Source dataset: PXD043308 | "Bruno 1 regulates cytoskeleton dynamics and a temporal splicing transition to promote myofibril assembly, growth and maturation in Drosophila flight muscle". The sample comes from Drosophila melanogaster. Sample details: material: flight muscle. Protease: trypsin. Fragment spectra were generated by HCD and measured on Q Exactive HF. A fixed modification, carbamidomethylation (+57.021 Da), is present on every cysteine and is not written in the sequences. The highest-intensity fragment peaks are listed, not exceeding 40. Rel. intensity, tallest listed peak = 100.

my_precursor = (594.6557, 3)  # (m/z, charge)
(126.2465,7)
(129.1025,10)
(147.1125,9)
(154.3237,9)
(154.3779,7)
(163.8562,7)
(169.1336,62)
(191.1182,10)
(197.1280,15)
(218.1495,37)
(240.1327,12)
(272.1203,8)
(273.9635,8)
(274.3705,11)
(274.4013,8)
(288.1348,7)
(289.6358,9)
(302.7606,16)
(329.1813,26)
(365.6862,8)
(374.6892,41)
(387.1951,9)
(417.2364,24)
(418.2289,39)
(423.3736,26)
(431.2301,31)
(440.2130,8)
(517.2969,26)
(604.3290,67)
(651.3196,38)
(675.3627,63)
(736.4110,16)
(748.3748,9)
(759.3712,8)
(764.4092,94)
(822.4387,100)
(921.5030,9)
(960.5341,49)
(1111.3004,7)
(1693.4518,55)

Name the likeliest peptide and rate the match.
- GGTQHLGLPVFASVAEAK: near certain

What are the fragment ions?
129.1025 is y1-H2O, 147.1125 is y1, 169.1336 is internal PV-CO, 197.1280 is internal PV, 218.1495 is y2, 329.1813 is y3-H2O, 418.2289 is y4, 431.2301 is b9(2+), 517.2969 is y5, 604.3290 is y6, 651.3196 is b7, 675.3627 is y7, 736.4110 is a8, 764.4092 is b8, 822.4387 is y8, 921.5030 is y9